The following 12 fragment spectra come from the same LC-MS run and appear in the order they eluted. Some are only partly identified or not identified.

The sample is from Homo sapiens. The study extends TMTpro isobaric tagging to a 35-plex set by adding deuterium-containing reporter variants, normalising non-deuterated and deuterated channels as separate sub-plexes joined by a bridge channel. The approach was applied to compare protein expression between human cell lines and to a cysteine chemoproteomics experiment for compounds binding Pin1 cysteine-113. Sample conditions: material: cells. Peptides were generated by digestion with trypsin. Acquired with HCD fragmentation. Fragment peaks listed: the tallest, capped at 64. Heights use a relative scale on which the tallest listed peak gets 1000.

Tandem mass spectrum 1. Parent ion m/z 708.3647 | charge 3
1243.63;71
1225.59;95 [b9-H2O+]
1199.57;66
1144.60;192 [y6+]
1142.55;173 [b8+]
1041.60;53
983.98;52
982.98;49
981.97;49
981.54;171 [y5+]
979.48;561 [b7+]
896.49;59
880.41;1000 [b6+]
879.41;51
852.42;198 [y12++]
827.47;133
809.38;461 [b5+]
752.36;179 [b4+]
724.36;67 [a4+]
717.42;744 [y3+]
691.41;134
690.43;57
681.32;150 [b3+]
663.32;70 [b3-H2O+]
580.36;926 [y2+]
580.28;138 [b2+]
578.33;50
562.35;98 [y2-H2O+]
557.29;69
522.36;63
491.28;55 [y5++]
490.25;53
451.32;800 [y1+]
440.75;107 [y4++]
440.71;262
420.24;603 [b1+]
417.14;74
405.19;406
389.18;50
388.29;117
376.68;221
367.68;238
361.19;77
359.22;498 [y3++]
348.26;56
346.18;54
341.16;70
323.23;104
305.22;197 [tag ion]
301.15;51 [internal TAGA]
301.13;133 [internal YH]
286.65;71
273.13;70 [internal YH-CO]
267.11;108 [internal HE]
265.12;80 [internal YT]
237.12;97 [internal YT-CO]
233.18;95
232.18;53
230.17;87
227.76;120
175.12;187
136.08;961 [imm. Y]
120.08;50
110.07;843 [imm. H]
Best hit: [TMTpro]-N[Deamidated]C[Carbamidomethyl]TAGAVYTYHEK[TMTpro]
Match confidence: 99%
Alternatives: none
Modified residues: a TMTpro tag on the N-terminus, deamidation on N1, carbamidomethylation on C2 and a TMTpro tag on K13; Observed mass: 2122.072 Da; Order not shown by the fragments: none

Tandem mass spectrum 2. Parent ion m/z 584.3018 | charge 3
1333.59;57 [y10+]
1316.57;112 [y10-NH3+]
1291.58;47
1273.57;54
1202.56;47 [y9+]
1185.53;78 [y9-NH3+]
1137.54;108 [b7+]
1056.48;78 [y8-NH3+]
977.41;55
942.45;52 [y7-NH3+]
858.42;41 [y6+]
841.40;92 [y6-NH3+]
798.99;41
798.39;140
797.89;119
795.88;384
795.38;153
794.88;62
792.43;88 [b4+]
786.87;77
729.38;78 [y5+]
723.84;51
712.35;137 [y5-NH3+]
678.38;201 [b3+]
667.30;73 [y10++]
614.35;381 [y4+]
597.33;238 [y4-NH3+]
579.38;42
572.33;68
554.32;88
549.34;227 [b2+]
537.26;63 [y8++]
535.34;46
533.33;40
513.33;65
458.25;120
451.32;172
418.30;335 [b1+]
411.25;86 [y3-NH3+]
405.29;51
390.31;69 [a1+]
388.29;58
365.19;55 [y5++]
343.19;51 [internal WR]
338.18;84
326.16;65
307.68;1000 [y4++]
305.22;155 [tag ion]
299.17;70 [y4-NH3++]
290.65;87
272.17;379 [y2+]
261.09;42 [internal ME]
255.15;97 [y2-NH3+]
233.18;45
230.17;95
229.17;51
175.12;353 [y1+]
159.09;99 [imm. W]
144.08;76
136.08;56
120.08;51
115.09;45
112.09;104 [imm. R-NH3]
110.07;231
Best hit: [TMTpro]-LMENTEDWRPR
Match confidence: 99%
Alternatives: none
Modified residues: a TMTpro tag on the N-terminus; Observed mass: 1749.884 Da; Order not shown by the fragments: W8-R9

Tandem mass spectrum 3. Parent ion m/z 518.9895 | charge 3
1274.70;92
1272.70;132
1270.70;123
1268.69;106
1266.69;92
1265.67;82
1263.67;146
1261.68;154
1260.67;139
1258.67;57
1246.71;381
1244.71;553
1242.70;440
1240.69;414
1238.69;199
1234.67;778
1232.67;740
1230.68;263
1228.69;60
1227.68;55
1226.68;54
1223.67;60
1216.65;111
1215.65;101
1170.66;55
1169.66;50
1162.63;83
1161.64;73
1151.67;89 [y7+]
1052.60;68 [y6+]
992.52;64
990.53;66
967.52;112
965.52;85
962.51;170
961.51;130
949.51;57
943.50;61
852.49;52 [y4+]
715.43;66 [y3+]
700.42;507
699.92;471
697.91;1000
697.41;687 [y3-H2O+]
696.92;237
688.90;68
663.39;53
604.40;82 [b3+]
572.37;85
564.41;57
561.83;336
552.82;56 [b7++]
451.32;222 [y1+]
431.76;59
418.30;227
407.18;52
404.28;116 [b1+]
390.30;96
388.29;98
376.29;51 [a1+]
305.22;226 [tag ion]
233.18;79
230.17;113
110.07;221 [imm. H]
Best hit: [TMTpro]-VVTVHLEK[TMTpro], carrying a sodium ion in place of a proton (+21.982 Da) at an undetermined site
Match confidence: 40%
Alternatives: none
Observed mass: 1553.947 Da

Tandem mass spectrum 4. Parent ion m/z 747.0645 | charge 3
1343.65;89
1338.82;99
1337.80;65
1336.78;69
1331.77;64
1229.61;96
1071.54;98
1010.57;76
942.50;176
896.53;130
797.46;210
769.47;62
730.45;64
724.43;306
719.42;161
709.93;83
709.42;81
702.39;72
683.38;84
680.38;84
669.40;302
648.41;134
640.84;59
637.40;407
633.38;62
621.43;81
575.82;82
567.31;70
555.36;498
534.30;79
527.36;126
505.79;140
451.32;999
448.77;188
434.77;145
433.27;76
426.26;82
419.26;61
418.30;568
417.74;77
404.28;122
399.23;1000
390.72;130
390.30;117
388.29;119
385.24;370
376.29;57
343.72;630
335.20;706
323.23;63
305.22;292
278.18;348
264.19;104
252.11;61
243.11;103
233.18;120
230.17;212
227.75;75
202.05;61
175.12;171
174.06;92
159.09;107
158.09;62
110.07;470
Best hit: not identified
Observed mass: 2238.172 Da

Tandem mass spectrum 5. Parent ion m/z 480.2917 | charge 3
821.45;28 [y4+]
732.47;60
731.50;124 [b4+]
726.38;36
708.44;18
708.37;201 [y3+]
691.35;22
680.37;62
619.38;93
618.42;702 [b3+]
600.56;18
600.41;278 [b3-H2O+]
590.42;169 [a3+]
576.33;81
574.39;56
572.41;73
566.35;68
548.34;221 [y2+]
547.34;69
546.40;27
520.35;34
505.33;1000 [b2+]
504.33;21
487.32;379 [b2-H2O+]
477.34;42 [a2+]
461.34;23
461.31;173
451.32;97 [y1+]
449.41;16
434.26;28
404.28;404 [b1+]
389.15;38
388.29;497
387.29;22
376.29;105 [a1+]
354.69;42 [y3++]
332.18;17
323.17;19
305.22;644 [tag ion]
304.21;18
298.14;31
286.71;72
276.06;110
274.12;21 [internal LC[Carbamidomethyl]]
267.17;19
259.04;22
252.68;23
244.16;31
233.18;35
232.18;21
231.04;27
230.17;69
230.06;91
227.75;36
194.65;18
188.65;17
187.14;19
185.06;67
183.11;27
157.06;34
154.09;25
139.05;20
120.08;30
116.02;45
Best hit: [TMTpro]-VTILC[Carbamidomethyl]D[Dehydrated]K[TMTpro]
Match confidence: 90%
Alternatives: none
Modified residues: a TMTpro tag on the N-terminus, carbamidomethylation on C5, dehydration on D6 and a TMTpro tag on K7; Observed mass: 1437.853 Da; Order not shown by the fragments: none

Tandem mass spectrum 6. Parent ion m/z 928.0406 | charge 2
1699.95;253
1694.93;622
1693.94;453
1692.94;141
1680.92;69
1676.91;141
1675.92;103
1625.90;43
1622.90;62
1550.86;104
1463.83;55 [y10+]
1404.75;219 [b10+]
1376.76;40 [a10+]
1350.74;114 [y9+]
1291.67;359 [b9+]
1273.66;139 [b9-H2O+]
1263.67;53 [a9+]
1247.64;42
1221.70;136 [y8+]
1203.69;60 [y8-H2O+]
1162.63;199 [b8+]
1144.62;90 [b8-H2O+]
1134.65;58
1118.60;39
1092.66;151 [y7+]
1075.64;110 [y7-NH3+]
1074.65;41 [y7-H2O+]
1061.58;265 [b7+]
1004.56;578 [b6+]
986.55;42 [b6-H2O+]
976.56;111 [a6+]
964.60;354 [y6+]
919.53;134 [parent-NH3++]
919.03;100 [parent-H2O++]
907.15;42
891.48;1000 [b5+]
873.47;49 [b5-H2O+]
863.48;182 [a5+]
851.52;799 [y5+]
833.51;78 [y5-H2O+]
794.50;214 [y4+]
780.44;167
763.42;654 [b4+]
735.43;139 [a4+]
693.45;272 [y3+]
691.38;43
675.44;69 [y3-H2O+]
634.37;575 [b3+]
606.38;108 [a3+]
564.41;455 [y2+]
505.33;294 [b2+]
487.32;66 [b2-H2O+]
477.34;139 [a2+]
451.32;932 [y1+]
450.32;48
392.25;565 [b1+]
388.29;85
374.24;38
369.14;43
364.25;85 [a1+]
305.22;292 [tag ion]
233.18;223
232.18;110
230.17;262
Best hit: [TMTpro]-SIEEQLGTEIK[TMTpro]
Match confidence: 99%
Alternatives: none
Modified residues: a TMTpro tag on the N-terminus and a TMTpro tag on K11; Observed mass: 1854.067 Da; Order not shown by the fragments: none

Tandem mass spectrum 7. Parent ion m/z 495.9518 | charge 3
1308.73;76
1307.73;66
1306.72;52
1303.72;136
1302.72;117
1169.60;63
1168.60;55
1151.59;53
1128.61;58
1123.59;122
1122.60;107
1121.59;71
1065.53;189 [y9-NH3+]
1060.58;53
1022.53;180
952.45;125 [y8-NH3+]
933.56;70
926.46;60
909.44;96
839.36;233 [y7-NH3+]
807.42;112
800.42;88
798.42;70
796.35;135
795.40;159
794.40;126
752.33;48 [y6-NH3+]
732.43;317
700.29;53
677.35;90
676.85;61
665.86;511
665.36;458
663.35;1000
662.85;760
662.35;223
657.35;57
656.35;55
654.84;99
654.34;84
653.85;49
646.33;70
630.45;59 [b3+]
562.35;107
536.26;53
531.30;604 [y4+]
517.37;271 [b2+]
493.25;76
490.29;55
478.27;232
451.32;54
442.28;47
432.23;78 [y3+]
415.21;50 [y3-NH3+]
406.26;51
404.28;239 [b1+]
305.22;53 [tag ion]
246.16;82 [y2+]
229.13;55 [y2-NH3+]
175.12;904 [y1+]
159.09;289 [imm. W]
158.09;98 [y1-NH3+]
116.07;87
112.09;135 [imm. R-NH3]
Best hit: [TMTpro]-VLISTDVWAR, carrying a sodium ion in place of a proton (+21.982 Da) at an undetermined site
Match confidence: 90%
Alternatives: none
Observed mass: 1484.834 Da

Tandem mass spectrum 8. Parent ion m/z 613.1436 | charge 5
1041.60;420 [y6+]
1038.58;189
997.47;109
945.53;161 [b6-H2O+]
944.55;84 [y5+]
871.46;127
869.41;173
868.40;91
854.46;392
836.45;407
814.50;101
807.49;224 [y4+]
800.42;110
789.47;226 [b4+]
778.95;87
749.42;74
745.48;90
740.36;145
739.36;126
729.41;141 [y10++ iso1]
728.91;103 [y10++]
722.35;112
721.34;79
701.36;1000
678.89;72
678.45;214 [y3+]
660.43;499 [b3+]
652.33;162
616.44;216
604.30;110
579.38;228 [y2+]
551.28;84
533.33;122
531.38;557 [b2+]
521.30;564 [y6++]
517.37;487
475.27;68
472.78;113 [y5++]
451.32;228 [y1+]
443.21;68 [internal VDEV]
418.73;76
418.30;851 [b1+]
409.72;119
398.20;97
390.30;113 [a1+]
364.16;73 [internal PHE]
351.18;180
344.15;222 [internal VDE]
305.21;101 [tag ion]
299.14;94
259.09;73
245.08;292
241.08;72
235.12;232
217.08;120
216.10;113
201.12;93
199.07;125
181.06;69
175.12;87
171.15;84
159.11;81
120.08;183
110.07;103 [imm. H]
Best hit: [TMTpro]-LIEESSVDEVVVTNTVPHEVQK[TMTpro] with an M+2 precursor
Match confidence: 95%
Alternatives: none
Modified residues: a TMTpro tag on the N-terminus and a TMTpro tag on K22; Observed mass: 3060.682 Da (M+2 peak); Order not shown by the fragments: S5-V12, T13-V16

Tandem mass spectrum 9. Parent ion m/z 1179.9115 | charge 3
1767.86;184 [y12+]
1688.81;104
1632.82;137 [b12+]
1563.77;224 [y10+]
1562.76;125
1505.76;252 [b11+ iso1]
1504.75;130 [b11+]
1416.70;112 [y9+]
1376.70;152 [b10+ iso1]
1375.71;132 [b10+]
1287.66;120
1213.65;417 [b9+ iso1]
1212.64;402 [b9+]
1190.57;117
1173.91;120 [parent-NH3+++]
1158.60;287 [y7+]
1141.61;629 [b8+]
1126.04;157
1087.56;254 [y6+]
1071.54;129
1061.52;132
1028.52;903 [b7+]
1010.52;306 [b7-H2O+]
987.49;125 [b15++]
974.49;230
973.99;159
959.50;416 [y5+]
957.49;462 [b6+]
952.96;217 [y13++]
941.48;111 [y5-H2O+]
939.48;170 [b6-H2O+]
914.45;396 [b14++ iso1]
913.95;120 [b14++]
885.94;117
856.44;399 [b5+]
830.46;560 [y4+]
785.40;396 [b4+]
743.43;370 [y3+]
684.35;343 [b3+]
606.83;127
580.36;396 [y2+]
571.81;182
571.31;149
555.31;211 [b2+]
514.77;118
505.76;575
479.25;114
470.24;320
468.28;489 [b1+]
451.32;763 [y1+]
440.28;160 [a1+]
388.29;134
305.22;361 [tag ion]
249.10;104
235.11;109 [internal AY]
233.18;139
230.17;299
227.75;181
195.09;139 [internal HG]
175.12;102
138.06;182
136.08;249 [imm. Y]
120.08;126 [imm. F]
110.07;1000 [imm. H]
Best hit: [TMTpro]-YSETATAIAYEQHGFFEQ[Deamidated]AQESYEK[TMTpro] with an M+1 precursor
Match confidence: 85%
Alternatives: [TMTpro]-YSETATAIAYEQHGFFEQAQESYEK[TMTpro] with an M+2 precursor 5%
Modified residues: a TMTpro tag on the N-terminus, deamidation on Q18 and a TMTpro tag on K25; Observed mass: 3536.713 Da (M+1 peak); Order not shown by the fragments: E17-Q18

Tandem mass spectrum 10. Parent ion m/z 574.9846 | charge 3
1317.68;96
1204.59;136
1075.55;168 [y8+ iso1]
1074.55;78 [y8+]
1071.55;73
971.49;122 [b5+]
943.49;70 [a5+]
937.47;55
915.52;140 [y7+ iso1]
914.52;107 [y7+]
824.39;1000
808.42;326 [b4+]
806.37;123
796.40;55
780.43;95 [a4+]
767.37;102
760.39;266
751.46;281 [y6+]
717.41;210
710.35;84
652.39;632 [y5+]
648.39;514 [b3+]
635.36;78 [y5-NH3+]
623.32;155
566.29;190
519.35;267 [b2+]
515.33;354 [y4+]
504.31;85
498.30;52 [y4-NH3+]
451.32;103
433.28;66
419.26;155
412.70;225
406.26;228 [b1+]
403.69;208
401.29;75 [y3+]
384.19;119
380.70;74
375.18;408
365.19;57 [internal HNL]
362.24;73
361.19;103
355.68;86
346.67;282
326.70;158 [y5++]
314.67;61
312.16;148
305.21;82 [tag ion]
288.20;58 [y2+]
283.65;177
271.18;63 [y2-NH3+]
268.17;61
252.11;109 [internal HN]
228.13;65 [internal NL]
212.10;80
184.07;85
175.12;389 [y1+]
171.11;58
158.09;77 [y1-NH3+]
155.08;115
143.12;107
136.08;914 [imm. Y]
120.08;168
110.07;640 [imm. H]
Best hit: [TMTpro]-TLEC[Carbamidomethyl]YVHNLLR with an M+1 precursor
Match confidence: 50%
Alternatives: [TMTpro]-TIEC[Carbamidomethyl]YVHNLLR with an M+1 precursor 50%
Observed mass: 1721.932 Da (M+1 peak)

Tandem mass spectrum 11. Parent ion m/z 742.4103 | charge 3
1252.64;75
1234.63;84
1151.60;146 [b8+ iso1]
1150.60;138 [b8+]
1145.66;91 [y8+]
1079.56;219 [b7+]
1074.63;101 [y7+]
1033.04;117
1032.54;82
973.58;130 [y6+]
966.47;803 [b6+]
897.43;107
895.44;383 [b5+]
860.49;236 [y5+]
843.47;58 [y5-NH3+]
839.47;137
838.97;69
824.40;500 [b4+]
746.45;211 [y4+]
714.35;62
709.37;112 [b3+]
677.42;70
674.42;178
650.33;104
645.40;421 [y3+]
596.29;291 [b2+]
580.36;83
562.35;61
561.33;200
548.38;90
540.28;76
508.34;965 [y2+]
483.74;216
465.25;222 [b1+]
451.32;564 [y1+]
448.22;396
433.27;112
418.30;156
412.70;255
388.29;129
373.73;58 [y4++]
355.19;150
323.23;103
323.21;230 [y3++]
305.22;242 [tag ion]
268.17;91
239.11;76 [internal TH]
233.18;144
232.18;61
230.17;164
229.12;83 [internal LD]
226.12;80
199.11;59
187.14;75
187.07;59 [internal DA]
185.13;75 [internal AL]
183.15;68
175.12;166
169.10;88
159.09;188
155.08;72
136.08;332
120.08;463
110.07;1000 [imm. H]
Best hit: [TMTpro]-C[Carbamidomethyl]MLDAALATLNTHGK[TMTpro] with an M+1 precursor
Match confidence: 99%
Alternatives: none
Modified residues: a TMTpro tag on the N-terminus, carbamidomethylation on C1 and a TMTpro tag on K15; Observed mass: 2224.209 Da (M+1 peak); Order not shown by the fragments: none

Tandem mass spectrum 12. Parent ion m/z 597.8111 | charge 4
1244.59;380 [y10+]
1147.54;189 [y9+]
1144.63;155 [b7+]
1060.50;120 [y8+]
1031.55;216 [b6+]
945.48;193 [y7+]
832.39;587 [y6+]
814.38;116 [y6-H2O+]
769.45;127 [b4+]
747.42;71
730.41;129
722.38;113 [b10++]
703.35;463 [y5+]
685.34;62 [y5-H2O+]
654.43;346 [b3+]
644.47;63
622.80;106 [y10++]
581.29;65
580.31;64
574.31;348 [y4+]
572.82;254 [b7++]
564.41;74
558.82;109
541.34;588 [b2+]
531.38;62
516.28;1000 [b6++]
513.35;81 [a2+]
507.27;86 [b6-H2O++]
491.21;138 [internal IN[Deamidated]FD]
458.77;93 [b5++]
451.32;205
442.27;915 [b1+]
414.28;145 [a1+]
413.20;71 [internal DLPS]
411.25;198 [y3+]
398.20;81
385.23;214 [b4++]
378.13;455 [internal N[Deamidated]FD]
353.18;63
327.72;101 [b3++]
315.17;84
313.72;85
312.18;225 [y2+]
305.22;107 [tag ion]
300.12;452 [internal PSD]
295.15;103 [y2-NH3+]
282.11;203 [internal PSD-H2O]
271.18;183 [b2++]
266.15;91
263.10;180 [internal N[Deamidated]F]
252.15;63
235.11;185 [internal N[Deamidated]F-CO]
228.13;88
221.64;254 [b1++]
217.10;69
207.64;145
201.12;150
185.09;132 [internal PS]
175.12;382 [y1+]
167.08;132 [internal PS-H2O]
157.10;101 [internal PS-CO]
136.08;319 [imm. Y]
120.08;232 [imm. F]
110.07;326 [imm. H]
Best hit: [TMTpro]-HVIN[Deamidated]FDLPSDIEEYVHR
Match confidence: 99%
Alternatives: none
Modified residues: a TMTpro tag on the N-terminus and deamidation on N4; Observed mass: 2387.215 Da; Order not shown by the fragments: none